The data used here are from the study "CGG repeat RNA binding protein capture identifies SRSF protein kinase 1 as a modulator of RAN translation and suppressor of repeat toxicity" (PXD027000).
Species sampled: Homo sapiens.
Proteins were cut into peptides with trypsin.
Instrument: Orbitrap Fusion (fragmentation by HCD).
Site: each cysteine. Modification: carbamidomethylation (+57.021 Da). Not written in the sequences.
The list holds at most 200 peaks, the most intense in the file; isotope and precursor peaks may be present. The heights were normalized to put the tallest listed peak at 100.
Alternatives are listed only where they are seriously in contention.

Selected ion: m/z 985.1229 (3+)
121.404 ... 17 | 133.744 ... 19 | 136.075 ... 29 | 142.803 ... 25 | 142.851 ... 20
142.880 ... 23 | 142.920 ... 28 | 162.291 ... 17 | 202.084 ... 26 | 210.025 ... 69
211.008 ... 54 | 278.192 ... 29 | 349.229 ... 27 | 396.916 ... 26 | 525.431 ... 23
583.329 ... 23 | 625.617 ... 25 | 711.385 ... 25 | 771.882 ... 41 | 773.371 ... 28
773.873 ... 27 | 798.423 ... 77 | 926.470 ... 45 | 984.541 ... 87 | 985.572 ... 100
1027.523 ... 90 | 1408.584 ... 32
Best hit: GGYDGYR(+6)PSFSNTPNSGYTQSQFSAPR(+6)
Confidence in the match: fairly confident, 90%
Chemical formula: C116[13C]12H181N37O44; Mass error: +0.1 ppm; Matched intensity: 39%; Source protein: Caprin-1 (CAPRIN1, Q14444); Location: 634-660; Taxon: Homo sapiens; Measured neutral mass: 2952.347 Da; Order not shown by the fragments: G1-T13, P14-Y18, F23-S24, P26-R27
Matched peaks:
136.08 immonium Y
278.19 y2
349.23 y3
583.33 y5
711.39 y6
773.37 y14^2
773.87 y14^2+i
798.42 y7
926.47 y8
1027.52 y9